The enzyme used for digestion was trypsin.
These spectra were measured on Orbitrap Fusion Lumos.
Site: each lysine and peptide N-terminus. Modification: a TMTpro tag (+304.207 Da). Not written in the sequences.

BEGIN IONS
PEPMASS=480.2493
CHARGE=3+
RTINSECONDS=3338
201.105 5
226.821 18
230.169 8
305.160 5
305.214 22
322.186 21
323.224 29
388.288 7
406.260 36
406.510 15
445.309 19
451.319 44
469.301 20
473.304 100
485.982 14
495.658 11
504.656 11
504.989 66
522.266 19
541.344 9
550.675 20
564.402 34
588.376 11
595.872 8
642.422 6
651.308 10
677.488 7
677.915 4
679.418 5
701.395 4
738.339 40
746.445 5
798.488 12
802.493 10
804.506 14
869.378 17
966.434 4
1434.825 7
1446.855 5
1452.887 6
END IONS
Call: PAPMSEAEFR
Est. probability: 0.99
Could also be: -
Mods: only the fixed ones
Elemental formula: C57[13C]7H100N14[15N]2O19S
Theoretical neutral mass: 1437.7247 Da
Mass error: +1.0 ppm
Explained intensity: 37%
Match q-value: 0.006
Neutral mass: 1437.726 Da
Stretches of unproven order: P1-A2, A7-E8, F9-R10
Identified fragments: 305.16 y2-NH3 | 305.21 whole tag | 322.19 y2 | 445.31 a2 | 473.30 b2 | 522.27 y4 | 651.31 y5 | 701.40 b4 | 738.34 y6 | 869.38 y7 | 966.43 y8